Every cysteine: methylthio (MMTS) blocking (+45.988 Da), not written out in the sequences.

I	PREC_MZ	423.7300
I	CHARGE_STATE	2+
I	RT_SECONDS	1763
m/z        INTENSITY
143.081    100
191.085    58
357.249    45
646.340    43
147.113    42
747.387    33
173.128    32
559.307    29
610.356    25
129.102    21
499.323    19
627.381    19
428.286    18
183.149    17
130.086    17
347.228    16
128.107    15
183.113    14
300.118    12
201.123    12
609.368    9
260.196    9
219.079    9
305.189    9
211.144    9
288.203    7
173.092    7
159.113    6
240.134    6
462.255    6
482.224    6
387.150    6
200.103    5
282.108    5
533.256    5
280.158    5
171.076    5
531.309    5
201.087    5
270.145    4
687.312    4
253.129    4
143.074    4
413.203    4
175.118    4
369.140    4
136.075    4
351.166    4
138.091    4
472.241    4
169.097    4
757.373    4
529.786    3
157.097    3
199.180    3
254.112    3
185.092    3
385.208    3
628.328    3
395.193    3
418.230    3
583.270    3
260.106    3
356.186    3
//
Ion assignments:
m/z 646.340: y6
m/z 147.113: y1
m/z 747.387: y7
m/z 173.128: a2
m/z 559.307: y5
m/z 129.102: y1-H2O
m/z 130.086: y1-NH3
m/z 347.228: y3
m/z 183.113: b2-H2O
m/z 300.118: int SPD
m/z 201.123: b2
m/z 260.196: y2
m/z 462.255: y4
m/z 482.224: b5-H2O
m/z 387.150: int SPDS
m/z 282.108: int SPD-H2O
m/z 280.158: y5^2+
m/z 270.145: b3-H2O
m/z 413.203: int PDSL
m/z 385.208: b4
m/z 628.328: y6-H2O
What it could be:
#1 VTSPDSLK (confidence 99%)
Formula: C36H63N9O14 | Calculated monoisotopic mass: 845.4494 Da | Precursor error: -4.7 ppm | Share of listed intensity explained: 40% | Bonds covered: 7 of 7 | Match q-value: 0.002

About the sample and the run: Biological source: Marchantia polymorpha. Enzyme used for proteolysis: trypsin. Data were collected with HCD fragmentation on Orbitrap Exploris 480.